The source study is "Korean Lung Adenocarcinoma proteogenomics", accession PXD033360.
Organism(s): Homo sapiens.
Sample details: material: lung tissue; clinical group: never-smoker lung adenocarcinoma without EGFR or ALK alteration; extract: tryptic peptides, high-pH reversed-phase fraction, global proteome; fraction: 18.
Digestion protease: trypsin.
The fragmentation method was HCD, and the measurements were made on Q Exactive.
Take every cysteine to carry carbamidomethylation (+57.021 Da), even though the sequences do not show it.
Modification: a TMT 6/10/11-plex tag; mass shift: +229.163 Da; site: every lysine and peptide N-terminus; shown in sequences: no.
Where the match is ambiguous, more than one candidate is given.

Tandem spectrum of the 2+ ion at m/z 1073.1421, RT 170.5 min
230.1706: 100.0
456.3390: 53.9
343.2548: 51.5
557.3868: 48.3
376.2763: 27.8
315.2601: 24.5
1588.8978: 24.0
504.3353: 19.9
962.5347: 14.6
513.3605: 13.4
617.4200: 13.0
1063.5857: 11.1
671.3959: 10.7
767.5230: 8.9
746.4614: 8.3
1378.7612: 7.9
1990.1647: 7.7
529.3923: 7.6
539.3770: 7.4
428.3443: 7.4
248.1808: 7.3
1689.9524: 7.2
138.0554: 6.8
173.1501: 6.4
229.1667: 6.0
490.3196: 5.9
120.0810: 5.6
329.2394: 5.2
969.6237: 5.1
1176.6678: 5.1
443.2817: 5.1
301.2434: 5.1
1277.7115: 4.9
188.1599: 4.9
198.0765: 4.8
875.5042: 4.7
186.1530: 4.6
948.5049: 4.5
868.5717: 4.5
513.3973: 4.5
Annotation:
230.1706: whole tag
456.3390: b2
343.2548: b1
557.3868: b3
376.2763: y1
315.2601: a1
1588.8978: y12
504.3353: y2
962.5347: y6
617.4200: y3
1063.5857: y7
767.5230: b5
746.4614: y4
1378.7612: y10
529.3923: a3
539.3770: b3-18
428.3443: a2
1689.9524: y13
969.6237: b7
1176.6678: y8
1277.7115: y9
875.5042: y5
868.5717: b6
Leading candidate: LLTPITTLTSEQ(deam)IQK (0.99)
Precursor mass error: -0.6 ppm; Explained intensity: 81%; Bonds covered: 13 of 14; From protein: Collagen alpha-3(VI) chain (COL6A3, P12111); Location: 1404-1418; Precursor neutral mass: 2144.270 Da; Order not shown by the fragments: P4-I5